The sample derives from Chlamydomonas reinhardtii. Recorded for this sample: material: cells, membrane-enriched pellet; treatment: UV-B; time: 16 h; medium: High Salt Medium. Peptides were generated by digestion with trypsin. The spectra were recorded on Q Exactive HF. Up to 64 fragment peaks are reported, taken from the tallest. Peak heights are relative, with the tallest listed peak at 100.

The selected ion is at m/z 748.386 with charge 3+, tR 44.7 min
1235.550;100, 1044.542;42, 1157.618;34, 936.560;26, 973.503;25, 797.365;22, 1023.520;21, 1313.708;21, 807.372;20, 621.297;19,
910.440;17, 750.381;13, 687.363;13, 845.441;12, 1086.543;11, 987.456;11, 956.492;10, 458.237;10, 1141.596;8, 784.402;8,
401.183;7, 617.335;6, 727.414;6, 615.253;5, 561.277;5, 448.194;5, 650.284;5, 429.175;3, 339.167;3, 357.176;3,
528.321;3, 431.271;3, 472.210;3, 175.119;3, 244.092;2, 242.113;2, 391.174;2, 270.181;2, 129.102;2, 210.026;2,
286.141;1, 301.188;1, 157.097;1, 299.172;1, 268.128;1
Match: IGVM[Oxidation]GGEQAAGVLAQVEADKQR [very likely, 90%]
Elemental formula: C93H159N29O33S
Theoretical neutral mass: 2242.1376 Da
Bonds covered: 10 of 21
Protein: methylcrotonoyl-CoA carboxylase (CHLRE_03g181200v5, A0A2K3DXT5)
Residues: 514-535
Observed mass: 2242.136 Da
Peak annotations: y1 (175.119); y3 (431.271); y5 (617.335); y7 (845.441); y8 (973.503); y9 (1044.542); y10 (1157.618); y12 (1313.708); b3 (270.181); b11 (987.456); internal-GGE (244.092); internal-AQV (299.172); internal-QVE-H2O (339.167); internal-QVE (357.176)